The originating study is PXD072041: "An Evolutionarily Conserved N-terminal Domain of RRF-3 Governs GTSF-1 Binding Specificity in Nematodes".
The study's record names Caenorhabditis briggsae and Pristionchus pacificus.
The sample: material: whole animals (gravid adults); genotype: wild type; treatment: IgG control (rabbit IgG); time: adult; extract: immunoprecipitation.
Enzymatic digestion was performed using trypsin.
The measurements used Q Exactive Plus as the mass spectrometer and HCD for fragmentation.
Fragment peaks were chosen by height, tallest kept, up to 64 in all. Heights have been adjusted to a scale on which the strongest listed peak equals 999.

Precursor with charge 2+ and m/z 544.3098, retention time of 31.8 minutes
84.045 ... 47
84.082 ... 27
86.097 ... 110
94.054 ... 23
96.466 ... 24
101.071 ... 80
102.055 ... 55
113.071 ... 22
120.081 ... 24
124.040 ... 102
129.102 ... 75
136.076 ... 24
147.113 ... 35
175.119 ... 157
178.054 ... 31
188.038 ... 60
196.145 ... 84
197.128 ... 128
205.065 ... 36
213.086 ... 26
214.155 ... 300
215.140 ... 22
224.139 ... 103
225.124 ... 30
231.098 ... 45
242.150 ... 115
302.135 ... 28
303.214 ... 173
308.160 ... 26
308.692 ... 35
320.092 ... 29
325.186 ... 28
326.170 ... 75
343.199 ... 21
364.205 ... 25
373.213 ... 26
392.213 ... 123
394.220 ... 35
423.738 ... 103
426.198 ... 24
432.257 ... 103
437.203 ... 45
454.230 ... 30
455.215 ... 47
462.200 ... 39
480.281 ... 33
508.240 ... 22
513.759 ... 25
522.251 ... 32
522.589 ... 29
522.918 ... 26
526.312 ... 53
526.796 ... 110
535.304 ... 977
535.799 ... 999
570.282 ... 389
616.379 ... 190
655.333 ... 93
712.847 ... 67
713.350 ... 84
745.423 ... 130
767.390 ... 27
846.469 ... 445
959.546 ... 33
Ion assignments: 84.045 immonium E-H2O; 84.082 immonium K-NH3; 86.097 immonium L/I; 101.071 a1; 102.055 immonium E; 175.119 y1; 197.128 int(LT-H2O); 213.086 int(TE-H2O); 214.155 a2; 215.140 int(LT); 224.139 b2-H2O; 225.124 b2-NH3; 231.098 int(TE); 242.150 b2; 302.135 int(TEA); 303.214 y2; 308.692 y5²⁺; 325.186 b3-H2O; 326.170 b3-NH3; 343.199 b3; 364.205 y6-H2O²⁺; 373.213 y6²⁺; 423.738 y7²⁺; 432.257 y3; 454.230 b4-H2O; 455.215 b4-NH3; 480.281 y8²⁺; 535.304 prec-H2O²⁺; 535.799 prec-NH3²⁺; 616.379 y5; 745.423 y6; 767.390 b7-H2O; 846.469 y7; 959.546 y8
Rank 1: QLTEAIEKR
Certainty: 99%
Mods: none
Molecular formula: C46H82N14O16
Calculated monoisotopic mass: 1086.6033 Da
Precursor error: +1.6 ppm
Bonds covered: 7 of 8
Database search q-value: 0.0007
Measured neutral mass: 1086.605 Da
Order not shown by the fragments: A5-I6